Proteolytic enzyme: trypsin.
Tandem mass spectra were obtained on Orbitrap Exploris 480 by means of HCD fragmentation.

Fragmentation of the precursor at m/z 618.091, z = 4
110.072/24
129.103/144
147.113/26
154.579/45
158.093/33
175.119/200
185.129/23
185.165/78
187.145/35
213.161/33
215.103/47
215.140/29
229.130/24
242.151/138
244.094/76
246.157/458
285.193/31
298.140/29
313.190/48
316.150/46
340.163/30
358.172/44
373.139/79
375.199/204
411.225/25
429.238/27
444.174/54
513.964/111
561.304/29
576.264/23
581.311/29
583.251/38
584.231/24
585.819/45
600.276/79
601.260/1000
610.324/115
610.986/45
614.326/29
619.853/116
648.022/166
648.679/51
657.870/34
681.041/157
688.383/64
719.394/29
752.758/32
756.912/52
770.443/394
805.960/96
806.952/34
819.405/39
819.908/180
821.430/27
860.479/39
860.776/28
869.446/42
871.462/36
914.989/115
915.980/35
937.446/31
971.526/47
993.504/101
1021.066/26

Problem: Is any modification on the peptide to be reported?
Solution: None to report.

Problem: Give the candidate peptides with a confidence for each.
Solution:
* VDTIVISTQHHPQIAQEQIRR (confident)

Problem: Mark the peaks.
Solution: 110.072 -> immonium H, 158.093 -> y1-NH3, 175.119 -> y1, 215.103 -> b2, 298.140 -> b3-H2O, 313.190 -> int(QIA), 316.150 -> b3, 411.225 -> b11^3, 429.238 -> b4, 581.311 -> y14^3, 610.324 -> y15^3, 619.853 -> y10^2, 648.022 -> y16^3, 681.041 -> y17^3, 688.383 -> y11^2, 756.912 -> y12^2, 871.462 -> y14^2, 914.989 -> y15^2, 971.526 -> y16^2, 1021.066 -> y17^2